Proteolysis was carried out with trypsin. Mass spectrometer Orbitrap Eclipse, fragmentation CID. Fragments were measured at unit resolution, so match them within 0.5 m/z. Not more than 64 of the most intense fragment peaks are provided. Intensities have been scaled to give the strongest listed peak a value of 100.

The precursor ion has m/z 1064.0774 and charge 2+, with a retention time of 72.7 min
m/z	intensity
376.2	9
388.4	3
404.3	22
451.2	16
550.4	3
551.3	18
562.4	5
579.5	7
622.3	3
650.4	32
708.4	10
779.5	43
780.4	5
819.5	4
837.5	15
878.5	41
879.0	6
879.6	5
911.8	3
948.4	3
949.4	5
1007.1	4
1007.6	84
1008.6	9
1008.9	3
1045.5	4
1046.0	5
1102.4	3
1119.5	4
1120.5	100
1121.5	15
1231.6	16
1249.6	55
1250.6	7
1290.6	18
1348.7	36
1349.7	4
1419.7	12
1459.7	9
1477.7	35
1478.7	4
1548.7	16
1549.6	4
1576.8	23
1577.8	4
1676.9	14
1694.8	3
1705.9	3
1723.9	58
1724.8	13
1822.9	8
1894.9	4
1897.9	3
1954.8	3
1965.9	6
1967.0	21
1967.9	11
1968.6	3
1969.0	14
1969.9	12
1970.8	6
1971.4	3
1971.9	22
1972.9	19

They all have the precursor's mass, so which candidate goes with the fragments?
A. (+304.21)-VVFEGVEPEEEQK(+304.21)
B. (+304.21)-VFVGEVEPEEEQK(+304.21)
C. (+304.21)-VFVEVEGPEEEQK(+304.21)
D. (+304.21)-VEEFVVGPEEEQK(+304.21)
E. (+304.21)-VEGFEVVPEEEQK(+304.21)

Option: C; peptide: (+304.21)-VFVEVEGPEEEQK(+304.21).

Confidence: 0.99
Annotated peaks: a1+ (376.2), b1+ (404.3), y1+ (451.2), b2+ (551.3), y2-NH3+ (562.4), y2+ (579.5), a3+ (622.3), b3+ (650.4), y3+ (708.4), b4+ (779.5), b4+ isotope (780.4), y4-H2O+ (819.5), y4+ (837.5), b5+ (878.5), y5-NH3+ (949.4), b6+ (1007.6), b6+ isotope (1008.6), y6-H2O+ (1045.5), y7-H2O+ (1102.4), y7+ (1120.5), y7+ isotope (1121.5), y8-H2O+ (1231.6), y8+ (1249.6), y8+ isotope (1250.6), b9+ (1290.6), y9+ (1348.7), y9+ isotope (1349.7), b10+ (1419.7), y10-H2O+ (1459.7), y10+ (1477.7), y10+ isotope (1478.7), b11+ (1548.7), b11+ isotope (1549.6), y11+ (1576.8), y11+ isotope (1577.8), b12+ (1676.9), y12-H2O+ (1705.9), y12+ (1723.9), y12+ isotope (1724.8)